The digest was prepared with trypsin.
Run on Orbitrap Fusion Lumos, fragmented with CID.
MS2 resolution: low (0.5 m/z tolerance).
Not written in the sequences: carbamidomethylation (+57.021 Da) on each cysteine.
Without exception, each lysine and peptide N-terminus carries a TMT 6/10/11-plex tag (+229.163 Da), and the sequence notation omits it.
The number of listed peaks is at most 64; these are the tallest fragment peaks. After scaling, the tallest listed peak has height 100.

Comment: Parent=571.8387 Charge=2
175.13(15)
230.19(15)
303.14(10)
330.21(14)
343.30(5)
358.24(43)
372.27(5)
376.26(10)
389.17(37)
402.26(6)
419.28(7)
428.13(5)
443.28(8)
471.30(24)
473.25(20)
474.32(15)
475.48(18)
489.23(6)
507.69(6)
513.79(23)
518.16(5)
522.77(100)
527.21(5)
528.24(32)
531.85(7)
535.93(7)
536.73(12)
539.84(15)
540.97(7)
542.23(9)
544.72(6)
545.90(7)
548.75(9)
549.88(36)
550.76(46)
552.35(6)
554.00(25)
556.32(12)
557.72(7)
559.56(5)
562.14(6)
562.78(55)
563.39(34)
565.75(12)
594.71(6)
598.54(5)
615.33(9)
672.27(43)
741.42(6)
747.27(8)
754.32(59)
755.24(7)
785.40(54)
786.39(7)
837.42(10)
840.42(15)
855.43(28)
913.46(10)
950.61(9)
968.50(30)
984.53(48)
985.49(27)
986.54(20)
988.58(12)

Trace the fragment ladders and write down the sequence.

The precursor at m/z 571.8387, charge 2+, has a neutral mass of 1141.663 Da.

For the y series, read from the C-terminus and start from water plus a proton (19.018):
y1 175.13: +156.11 = R
y3 389.17: +214.04 = possibly D + V, or L/I + T (order not shown)
y4 518.16: +128.99 = E
y5 615.33: +97.17 = P
y6 672.27: +56.94 = G
y7 785.40: +113.13 = L/I
Subtracting the last y ion from MH+: 357.27 = Q with the terminal +229.16

With a proton (1.007) as the starting point, the b ladder from the N-terminus reads:
b1 358.24: +357.23 = Q with the terminal +229.16
b2 471.30: +113.06 = L/I
b3 528.24: +56.94 = G
b5 754.32: +226.08 = possibly E + P, or L/I + L/I (order not shown)
b6 855.43: +101.11 = T
b7 968.50: +113.07 = L/I
Remainder from the last b ion to MH+ minus water: 156.16 = R

QLGPETLR matches; calculated mass 1141.666 Da. Note that the steps do not separate L from I.

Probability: 99%
Marked peaks: b5 = 754.32 | prec-H2O(2+) = 562.78 | y7 = 785.40 | b1 = 358.24 | y6 = 672.27 | y3 = 389.17 | b3 = 528.24 | b7 = 968.50 | b6 = 855.43 | b2 = 471.30 | y1 = 175.13 | a1 = 330.21 | b6-H2O = 837.42 | y5 = 615.33 | a2 = 443.28 | b5 M+1 = 755.24 | y7 M+1 = 786.39 | y4 = 518.16 | y3-NH3 = 372.27